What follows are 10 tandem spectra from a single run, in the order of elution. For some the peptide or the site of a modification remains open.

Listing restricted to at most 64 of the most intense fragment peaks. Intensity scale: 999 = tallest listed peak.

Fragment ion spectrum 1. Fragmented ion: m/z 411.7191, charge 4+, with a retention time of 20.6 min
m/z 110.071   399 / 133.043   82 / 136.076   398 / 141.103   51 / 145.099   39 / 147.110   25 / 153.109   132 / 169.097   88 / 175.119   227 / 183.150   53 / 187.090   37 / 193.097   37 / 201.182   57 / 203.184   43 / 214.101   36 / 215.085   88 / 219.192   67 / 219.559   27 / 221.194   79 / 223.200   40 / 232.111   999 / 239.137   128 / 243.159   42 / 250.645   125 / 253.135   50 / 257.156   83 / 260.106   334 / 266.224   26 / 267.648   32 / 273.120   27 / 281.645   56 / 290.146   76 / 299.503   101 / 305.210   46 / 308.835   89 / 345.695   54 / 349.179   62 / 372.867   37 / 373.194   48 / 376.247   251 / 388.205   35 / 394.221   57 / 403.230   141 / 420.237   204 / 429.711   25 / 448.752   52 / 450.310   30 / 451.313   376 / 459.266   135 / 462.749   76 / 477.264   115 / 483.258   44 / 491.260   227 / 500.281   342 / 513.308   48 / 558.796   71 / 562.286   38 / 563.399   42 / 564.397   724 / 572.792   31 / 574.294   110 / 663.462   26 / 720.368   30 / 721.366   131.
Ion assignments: y1 +R at 175.119; y2 +D at 290.146; y3 +L at 403.230; y4 +P at 500.281; y4++ at 250.645; y6 +GY at 720.368; b1 +(+304.21)-D at 420.237; b3++ +NR at 345.695; b4++ +P at 394.221; b5++ +H at 462.749; b5+++ at 308.835; b6++ +G at 491.260; b7++ +Y at 572.792; y2-NH3 at 273.120; y4-NH3 at 483.258; H immonium at 110.071; Y immonium at 136.076; intact tag at 305.210
Candidate peptides:
#1 (+304.21)-DNRPHGYPLDR: 0.99
Mods: an iTRAQ 8-plex tag on the N-terminus
Specificity: one end was not made by the enzyme

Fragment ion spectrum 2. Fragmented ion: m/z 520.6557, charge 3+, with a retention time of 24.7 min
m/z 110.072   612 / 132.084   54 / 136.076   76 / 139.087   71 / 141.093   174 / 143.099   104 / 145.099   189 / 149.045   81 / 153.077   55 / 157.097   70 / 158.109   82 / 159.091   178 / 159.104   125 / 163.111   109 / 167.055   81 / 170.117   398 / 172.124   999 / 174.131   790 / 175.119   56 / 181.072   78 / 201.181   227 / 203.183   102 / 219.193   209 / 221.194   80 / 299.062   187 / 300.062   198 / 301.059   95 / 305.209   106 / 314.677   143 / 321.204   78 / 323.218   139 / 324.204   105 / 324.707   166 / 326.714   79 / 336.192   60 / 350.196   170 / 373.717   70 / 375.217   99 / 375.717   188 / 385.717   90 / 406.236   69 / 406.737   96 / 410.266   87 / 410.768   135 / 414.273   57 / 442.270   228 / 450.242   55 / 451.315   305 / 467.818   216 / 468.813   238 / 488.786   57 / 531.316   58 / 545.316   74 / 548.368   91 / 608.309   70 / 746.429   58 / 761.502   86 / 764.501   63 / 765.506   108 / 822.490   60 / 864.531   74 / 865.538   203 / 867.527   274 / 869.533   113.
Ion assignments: no assignments
Candidate peptides: no confident match

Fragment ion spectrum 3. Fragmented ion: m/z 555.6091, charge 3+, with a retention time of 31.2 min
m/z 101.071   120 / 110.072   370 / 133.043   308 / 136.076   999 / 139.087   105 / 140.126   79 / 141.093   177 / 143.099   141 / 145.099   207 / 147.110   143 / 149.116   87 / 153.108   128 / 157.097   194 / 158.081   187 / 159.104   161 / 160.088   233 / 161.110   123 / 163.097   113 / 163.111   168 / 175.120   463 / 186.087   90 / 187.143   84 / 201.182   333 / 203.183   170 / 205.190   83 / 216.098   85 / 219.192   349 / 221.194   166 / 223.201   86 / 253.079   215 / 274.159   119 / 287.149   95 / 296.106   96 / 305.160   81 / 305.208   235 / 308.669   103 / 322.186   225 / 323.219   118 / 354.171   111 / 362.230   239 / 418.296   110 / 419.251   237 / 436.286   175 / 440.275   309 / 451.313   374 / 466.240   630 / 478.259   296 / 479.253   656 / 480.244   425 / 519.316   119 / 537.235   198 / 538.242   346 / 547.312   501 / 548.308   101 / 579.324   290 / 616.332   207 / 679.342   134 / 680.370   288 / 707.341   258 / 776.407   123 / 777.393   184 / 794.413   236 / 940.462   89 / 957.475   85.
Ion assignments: y1 +R at 175.120; y2 +F at 322.186; y4 +GS at 466.240; y5 +I at 579.324; y6 +T at 680.370; y7 +N at 794.413; y8 +Y at 957.475; b1 +(+304.21)-G at 362.230; b2 +G at 419.251; b3 +Q at 547.312; b4 +C(+57.02) at 707.341; y2-NH3 at 305.160; y7-H2O at 776.407; y7-NH3 at 777.393; a3 at 519.316; Q immonium at 101.071; C(cam) immonium at 133.043; Y immonium at 136.076
Candidate peptides:
#1 (+304.21)-GGQC(+57.02)YNTIGSFR via the M+1 peak: 0.99
Mods: an iTRAQ 8-plex tag on the N-terminus and carbamidomethylation on C4

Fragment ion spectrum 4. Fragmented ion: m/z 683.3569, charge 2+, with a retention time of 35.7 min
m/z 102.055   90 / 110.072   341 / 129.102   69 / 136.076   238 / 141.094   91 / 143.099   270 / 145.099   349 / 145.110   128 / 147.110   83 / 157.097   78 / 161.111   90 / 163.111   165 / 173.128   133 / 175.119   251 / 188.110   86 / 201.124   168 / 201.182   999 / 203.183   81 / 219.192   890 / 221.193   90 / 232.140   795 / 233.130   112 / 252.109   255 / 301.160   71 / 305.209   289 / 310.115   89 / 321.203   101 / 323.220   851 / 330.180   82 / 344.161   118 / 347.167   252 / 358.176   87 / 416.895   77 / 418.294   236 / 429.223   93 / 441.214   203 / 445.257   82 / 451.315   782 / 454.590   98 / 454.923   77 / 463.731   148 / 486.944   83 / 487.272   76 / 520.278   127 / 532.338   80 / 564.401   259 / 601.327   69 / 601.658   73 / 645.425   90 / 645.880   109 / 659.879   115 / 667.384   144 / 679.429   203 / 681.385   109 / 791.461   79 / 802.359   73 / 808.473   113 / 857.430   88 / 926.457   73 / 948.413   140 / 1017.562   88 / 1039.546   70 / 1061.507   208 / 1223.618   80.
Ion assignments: y1 +R at 175.119; y2 +G at 232.140; y3 +N(+0.98) at 347.167; y8 at 948.413; b1 +(+304.21)-I at 418.294; b2 +N at 532.338; b3 +L at 645.425
Candidate peptides:
#1 (+304.21)-INLVC(+57.02)DN(+0.98)GR: 0.99
Mods: an iTRAQ 8-plex tag on the N-terminus, carbamidomethylation on C5 and deamidation on N7

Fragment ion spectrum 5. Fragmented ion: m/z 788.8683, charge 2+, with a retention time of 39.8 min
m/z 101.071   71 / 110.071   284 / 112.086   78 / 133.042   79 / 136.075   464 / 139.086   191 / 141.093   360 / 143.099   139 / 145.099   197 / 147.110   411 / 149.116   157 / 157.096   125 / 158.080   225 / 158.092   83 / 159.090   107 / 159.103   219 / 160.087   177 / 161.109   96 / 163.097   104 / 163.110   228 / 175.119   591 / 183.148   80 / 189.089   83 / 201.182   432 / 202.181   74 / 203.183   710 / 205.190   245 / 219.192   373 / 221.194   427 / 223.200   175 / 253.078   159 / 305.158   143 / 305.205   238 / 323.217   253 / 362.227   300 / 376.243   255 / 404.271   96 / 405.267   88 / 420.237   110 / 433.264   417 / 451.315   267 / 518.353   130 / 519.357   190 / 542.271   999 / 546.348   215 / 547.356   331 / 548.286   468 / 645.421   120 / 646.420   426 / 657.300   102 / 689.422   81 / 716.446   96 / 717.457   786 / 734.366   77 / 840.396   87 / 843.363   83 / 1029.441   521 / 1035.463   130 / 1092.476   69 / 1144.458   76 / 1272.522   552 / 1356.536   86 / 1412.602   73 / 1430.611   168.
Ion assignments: y1 +R at 175.119; y4 +GYF at 542.271; y5 +D at 657.300; y7 +GE at 843.363; y8 +W at 1029.441; y9 +D at 1144.458; b2 +(+304.21)-GA at 433.264; b4 +DW at 734.366; b7 +GED at 1035.463; b8 +G at 1092.476; y1-NH3 at 158.092; y2-NH3 at 305.158; R-NH3 immonium at 112.086; Y immonium at 136.075; W immonium at 159.090
Candidate peptides:
#1 (+304.21)-GADWGEDGYFR: 0.99
Mods: an iTRAQ 8-plex tag on the N-terminus
Specificity: one end was not made by the enzyme

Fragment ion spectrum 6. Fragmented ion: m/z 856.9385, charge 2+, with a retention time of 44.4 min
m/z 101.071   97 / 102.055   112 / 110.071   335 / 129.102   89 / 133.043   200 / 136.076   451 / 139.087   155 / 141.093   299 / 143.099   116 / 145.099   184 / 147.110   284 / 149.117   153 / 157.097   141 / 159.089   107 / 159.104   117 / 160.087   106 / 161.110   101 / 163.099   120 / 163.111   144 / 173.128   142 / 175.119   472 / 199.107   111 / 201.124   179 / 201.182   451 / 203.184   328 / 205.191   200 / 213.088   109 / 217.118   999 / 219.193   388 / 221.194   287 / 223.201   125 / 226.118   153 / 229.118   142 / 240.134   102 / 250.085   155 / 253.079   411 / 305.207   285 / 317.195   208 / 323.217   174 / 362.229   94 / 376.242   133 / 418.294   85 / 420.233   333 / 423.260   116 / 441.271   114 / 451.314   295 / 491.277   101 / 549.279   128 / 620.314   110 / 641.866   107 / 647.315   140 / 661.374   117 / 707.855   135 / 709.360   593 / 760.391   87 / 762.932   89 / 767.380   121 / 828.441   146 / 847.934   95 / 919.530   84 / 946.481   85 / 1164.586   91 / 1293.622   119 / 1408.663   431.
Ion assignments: y1 +R at 175.119; y3 +AA at 317.195; y7 at 647.315; y8 +I at 760.391; y9 +W at 946.481; y11 +AF at 1164.586; y12 +E at 1293.622; b1 +(+304.21)-D at 420.233; b2 +E at 549.279; b3 +A at 620.314; b4 +F at 767.380; precursor-H2O++ at 847.934; E immonium at 102.055; W immonium at 159.089
Candidate peptides:
#1 (+304.21)-DEAFWIGGTDAAR: 0.90
Mods: an iTRAQ 8-plex tag on the N-terminus
Specificity: one end was not made by the enzyme

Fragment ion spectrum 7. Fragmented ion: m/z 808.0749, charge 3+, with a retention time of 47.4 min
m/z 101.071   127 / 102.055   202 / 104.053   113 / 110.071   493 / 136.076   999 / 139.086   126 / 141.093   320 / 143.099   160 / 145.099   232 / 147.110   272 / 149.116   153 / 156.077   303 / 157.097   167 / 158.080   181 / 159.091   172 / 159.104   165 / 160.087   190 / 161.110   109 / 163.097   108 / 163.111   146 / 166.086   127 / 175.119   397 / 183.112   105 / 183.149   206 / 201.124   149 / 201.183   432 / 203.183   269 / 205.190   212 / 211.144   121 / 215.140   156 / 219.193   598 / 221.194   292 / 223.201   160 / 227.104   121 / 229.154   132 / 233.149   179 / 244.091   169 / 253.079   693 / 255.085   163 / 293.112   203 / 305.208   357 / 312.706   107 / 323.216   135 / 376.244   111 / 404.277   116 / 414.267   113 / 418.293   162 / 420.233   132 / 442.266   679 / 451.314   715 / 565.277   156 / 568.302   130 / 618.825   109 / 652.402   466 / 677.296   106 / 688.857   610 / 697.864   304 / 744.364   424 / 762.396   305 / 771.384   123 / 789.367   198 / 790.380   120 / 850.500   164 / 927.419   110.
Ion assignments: y2 +LT at 233.149; b1 +(+304.21)-H at 442.266; b3 +PI at 652.402; b8++ at 568.302; b9++ +T at 618.825; b11++ +GT at 697.864; b12++ +F at 771.384; y1-H2O at 102.055; y2-H2O at 215.140; b11-H2O++ at 688.857; b12-H2O++ at 762.396; a1 at 414.267; int AGD at 244.091; H immonium at 110.071; Y immonium at 136.076; intact tag at 305.208
Candidate peptides:
#1 (+304.21)-HPIPEEGATGTFYEAGDILT: 0.75

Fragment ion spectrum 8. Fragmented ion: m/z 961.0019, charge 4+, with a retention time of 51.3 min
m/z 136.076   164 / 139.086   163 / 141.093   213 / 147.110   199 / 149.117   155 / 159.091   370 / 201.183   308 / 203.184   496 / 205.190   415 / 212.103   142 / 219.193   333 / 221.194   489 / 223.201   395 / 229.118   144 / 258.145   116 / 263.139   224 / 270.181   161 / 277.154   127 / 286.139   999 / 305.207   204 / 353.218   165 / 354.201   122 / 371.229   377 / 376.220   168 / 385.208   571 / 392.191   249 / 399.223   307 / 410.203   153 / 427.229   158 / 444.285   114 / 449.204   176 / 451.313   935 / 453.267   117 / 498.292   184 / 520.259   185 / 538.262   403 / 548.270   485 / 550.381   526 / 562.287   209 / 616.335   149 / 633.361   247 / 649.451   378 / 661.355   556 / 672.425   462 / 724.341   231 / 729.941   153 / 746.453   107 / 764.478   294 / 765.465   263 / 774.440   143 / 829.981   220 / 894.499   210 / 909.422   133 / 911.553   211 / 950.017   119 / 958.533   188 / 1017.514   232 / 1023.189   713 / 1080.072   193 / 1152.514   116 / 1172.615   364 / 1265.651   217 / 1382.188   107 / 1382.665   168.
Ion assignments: y1 +K(+304.21) at 451.313; y2 +V at 550.381; y3 +V at 649.451; y4 +D at 764.478; y5 +F at 911.553; y6++ +K(+304.21) at 672.425; y7++ +D at 729.941; y8++ +A at 765.465; y9++ +E at 829.981; y10++ +E at 894.499; y11++ +Q at 958.533; y13++ +NE at 1080.072; y15++ +GQ at 1172.615; y16++ +W at 1265.651; y22+++ at 1023.189; b2 +ID at 229.118; b3 +G at 286.139; b4 +I at 399.223; b5 +V at 498.292; b6 +Y at 661.355; b7 +L at 774.440; y11-NH3++ at 950.017; a3 at 258.145; a4 at 371.229; a6 at 633.361; int PGG at 212.103; int VY at 263.139; int GIV at 270.181; int YL at 277.154; int IVY at 376.220; int DGIV at 385.208; int PGGPT at 410.203; int PGGPTQ at 538.262; Y immonium at 136.076; W immonium at 159.091
Candidate peptides:
#1 IDGIVYLPGGPTQWGQNEQEEADK(+304.21)FDVVK(+304.21): 0.99
Mods: an iTRAQ 8-plex tag on K24 and an iTRAQ 8-plex tag on K29

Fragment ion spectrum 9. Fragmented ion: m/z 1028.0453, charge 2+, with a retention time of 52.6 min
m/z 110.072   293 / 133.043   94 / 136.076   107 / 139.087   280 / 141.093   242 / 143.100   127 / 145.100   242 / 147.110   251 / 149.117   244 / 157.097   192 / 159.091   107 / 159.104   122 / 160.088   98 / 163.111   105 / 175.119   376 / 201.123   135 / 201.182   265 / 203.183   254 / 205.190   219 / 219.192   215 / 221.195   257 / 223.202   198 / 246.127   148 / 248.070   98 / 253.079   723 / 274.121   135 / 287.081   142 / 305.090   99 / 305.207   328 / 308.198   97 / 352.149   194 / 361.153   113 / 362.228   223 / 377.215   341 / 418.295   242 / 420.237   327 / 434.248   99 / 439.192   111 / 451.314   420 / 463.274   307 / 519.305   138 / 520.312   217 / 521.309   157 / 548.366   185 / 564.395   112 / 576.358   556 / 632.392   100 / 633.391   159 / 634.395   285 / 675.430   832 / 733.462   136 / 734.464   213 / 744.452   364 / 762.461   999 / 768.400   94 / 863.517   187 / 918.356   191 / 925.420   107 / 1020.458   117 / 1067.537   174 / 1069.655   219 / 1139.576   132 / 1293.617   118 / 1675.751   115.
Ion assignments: y13 at 1293.617; b1 +(+304.21)-G at 362.228; b2 +T at 463.274; b3 +L at 576.358; b4 +V at 675.430; b5 +S at 762.461; b8 +PPI at 1069.655; b5-H2O at 744.452; a3 at 548.366; a5 at 734.464; int GSC(+57.02)-H2O at 287.081; int GSC(+57.02) at 305.090; int SC(+57.02)L at 361.153; C(cam) immonium at 133.043
Candidate peptides:
#1 (+304.21)-GTLVSPPISGTAGSC(+57.02)LSF: 0.60

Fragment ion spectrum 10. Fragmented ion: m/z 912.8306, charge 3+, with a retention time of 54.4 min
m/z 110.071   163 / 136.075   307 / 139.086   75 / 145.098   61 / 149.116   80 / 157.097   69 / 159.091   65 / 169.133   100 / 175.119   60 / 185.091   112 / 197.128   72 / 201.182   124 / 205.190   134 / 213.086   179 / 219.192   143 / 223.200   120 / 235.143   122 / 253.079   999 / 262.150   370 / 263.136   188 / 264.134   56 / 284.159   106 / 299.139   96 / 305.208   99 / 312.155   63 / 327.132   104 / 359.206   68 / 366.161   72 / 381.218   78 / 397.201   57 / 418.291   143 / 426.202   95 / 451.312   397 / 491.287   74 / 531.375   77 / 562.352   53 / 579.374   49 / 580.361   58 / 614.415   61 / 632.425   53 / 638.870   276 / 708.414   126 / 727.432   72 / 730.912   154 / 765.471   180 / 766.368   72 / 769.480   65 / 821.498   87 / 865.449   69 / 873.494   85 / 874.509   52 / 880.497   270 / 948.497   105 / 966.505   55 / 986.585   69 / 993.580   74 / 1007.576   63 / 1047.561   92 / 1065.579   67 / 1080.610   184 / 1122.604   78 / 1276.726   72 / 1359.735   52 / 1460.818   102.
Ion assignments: y1 +K(+304.21) at 451.312; y2 +E at 580.361; y3 +F at 727.432; y9 at 1359.735; b6 at 865.449; b7 +T at 966.505; b8 +V at 1065.579; y2-H2O at 562.352; b7-H2O at 948.497; b8-H2O at 1047.561
Candidate peptides:
#1 (+304.21)-SSESAVTVPDVPSFSTLFEK(+304.21) via the M+1 peak: 0.85
Mods: an iTRAQ 8-plex tag on the N-terminus and an iTRAQ 8-plex tag on K20

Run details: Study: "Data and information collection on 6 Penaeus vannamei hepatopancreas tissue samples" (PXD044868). The sample material stems from Penaeus vannamei. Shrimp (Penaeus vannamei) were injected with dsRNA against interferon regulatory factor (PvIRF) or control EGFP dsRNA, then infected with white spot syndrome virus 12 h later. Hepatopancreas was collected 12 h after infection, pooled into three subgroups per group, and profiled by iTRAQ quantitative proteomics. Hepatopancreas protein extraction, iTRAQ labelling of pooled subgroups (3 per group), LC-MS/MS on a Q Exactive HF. The sample: material: hepatopancreas; treatment: white spot syndrome virus infection; time: 12 h post infection. Digestion enzyme: trypsin. Data were collected on Q Exactive HF.